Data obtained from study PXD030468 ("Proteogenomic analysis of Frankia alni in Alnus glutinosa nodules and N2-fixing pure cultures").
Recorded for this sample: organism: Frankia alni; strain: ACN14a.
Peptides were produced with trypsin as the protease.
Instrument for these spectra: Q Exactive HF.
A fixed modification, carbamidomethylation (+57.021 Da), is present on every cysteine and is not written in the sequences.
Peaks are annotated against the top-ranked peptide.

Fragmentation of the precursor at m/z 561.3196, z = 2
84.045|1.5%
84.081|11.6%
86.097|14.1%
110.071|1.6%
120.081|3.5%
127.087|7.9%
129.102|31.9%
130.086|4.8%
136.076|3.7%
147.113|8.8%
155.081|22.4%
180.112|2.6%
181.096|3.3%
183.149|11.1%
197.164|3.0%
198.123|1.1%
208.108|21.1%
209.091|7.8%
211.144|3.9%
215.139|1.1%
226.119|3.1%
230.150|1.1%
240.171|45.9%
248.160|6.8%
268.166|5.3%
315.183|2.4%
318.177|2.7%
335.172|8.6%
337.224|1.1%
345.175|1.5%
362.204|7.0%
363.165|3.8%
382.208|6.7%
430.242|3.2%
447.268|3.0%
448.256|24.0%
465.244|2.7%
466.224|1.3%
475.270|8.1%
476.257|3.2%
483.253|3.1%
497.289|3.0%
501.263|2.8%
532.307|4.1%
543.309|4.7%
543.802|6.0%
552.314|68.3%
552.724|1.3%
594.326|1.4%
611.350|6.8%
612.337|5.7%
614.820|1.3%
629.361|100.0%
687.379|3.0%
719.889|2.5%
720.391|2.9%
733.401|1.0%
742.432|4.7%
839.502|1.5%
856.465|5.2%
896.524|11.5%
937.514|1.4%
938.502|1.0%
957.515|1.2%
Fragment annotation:
147.113,y1
248.160,y2
362.204,y3
532.307,y5
629.361,y6
315.183,y6 2+
742.432,y7
839.502,y8
896.524,y9
497.289,y10 2+
226.119,b2
129.102,y1-H2O
130.086,y1-NH3
230.150,y2-H2O
345.175,y3-NH3
611.350,y6-H2O
612.337,y6-NH3
208.108,b2-H2O
209.091,b2-NH3
363.165,b4-NH3
475.270,b5-H2O
476.257,b5-NH3
856.465,b9-H2O
957.515,b10-H2O
198.123,a2
552.314,p-H2O 2+
127.087,internal PG-CO
155.081,internal PG
183.149,internal PI-CO
211.144,internal PI
268.166,internal GPI
382.208,internal PGLN
483.253,internal PGLNT
84.045,imm Q-NH3
84.081,imm K-NH3
86.097,imm L/I
Putative peptide: QPGPIPGLNTK
P(correct): 0.85
Other candidates: QPGPLPGLNTK - 0.15
The sequence fits with Ile and with Leu.
Modified residues: none
Chemical formula: C50H84N14O15
Theoretical neutral mass: 1120.6241 Da
Matched intensity: 75%
Observed mass: 1120.625 Da